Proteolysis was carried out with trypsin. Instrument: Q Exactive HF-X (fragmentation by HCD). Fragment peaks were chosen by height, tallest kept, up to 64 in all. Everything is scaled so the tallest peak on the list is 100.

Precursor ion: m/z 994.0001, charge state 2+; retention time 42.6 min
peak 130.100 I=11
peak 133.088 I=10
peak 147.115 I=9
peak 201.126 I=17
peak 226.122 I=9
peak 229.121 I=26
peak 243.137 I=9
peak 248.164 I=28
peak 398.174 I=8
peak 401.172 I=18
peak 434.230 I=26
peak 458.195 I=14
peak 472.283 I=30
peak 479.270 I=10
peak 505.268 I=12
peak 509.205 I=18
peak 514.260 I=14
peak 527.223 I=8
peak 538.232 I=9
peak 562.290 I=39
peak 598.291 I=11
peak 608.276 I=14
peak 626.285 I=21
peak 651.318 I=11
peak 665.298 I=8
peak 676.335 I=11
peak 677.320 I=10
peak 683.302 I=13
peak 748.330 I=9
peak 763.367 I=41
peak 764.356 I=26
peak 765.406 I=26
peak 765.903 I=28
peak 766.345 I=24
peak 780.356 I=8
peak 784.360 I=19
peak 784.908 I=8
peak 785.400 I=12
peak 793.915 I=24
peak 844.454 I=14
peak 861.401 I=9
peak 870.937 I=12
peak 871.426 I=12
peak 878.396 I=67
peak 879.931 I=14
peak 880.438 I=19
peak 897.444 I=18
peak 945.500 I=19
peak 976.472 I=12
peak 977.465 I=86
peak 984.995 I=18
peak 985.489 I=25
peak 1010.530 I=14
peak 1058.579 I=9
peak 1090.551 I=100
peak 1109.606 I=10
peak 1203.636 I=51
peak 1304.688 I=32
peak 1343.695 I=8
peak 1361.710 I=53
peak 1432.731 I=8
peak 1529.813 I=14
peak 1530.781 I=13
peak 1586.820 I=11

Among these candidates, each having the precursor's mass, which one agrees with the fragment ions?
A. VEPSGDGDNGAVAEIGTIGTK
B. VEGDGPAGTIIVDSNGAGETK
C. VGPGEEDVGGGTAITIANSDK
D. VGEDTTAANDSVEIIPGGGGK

Final answer: B, VEGDGPAGTIIVDSNGAGETK. b and y ion matches: 4 for A, 24 for B, 1 for C and 4 for D.

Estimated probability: 99%
Annotation:
* 1090.551 = y11
* 977.465 = y10
* 878.396 = y9
* 1361.710 = y14
* 1203.636 = y12
* 763.367 = y8
* 562.290 = y6
* 1304.688 = y13
* 765.903 = y16²⁺ iso1
* 248.164 = y2
* 229.121 = b2
* 765.406 = y16²⁺
* 434.230 = y4
* 985.489 = precursor-NH3²⁺
* 793.915 = y17²⁺
* 766.345 = b9-H2O
* 626.285 = b7
* 784.360 = b9
* 897.444 = b10
* 401.172 = b4
* 984.995 = precursor-H2O²⁺
* 201.126 = a2
* 608.276 = b7-H2O
* 458.195 = b5
* 1010.530 = b11
* 1529.813 = y16
* 683.302 = b8
* 871.426 = y19-NH3²⁺
* 785.400 = y17-NH3²⁺
* 870.937 = y19-H2O²⁺
* 505.268 = y5
* 598.291 = a7
* 676.335 = y7
* 1586.820 = y17
* 1109.606 = b12
* 226.122 = internal-GPA
* 147.115 = y1
* 784.908 = y17-H2O²⁺
* 665.298 = b8-H2O
* 1343.695 = y14-H2O